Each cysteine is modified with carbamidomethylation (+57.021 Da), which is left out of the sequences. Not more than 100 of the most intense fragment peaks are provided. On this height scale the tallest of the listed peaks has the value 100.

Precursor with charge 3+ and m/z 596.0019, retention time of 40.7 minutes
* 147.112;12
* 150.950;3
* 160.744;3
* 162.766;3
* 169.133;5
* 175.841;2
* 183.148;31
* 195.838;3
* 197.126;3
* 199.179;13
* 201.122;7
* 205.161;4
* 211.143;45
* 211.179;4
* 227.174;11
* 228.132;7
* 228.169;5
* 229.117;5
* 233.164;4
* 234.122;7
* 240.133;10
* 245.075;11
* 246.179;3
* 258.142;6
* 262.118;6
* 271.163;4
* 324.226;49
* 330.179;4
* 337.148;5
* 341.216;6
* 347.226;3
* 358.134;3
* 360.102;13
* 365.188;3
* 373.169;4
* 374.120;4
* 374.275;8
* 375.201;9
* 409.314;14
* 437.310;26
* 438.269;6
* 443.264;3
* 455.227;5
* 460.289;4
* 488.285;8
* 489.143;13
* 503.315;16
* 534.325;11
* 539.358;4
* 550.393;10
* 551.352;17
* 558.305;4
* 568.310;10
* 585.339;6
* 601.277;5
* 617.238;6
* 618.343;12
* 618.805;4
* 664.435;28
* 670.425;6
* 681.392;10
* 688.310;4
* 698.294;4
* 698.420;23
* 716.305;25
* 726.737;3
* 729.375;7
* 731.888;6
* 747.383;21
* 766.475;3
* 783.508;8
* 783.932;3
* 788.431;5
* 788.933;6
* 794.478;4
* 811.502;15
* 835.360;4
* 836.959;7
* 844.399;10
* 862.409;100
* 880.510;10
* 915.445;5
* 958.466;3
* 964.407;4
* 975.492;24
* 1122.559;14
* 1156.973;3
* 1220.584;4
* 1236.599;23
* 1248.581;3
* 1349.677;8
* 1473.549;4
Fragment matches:
* 147.112 = y1
* 246.179 = y2
* 374.275 = y3
* 503.315 = y4
* 618.343 = y5
* 747.383 = y6
* 862.409 = y7
* 975.492 = y8
* 1122.559 = y9
* 1236.599 = y10
* 618.805 = y10^2
* 1349.677 = y11
* 731.888 = y12^2
* 788.431 = y13^2
* 836.959 = y14^2
* 558.305 = y14^3
* 211.143 = b2
* 324.226 = b3
* 437.310 = b4
* 550.393 = b5
* 664.435 = b6
* 811.502 = b7
* 228.169 = y2-H2O
* 729.375 = y6-H2O
* 365.188 = y6-H2O^2
* 844.399 = y7-H2O
* 958.466 = y8-NH3
* 794.478 = b7-NH3
* 183.148 = a2
* 409.314 = a4
* 783.508 = a7
* 199.179 = int LL-CO
* 201.122 = int ID-CO
* 227.174 = int LL
* 228.132 = int IN
* 229.117 = int ID
* 234.122 = int NF-CO
* 240.133 = int EK-H2O
* 245.075 = int DE
* 258.142 = int EK
* 262.118 = int NF
* 341.216 = int LIN
* 360.102 = int DED
* 373.169 = int DEK
* 375.201 = int INF
* 488.285 = int LINF
* 489.143 = int DEDE
* 551.352 = int PLLIN
* 698.420 = int PLLINF
* 788.933 = y13^2+i
Top hit: IPLLINFIDEDEKVK [very strong]
Modifications: none
Molecular formula: C83H136N18O25
Theoretical neutral mass: 1784.9924 Da
Error: -4.8 ppm
Bond coverage: 14 of 14
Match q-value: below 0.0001
Measured neutral mass: 1784.984 Da
Residues whose order the peaks leave open: none

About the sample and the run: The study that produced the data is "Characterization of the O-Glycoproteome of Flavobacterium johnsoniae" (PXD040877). The analysed material came from Flavobacterium johnsoniae UW101. Recorded for this sample: strain: UW101; material: soluble fraction; extract: SDS-PAGE gel bands, trypsin digest. The peptides come from proteins digested with trypsin. Acquisition was done on Orbitrap Fusion Lumos.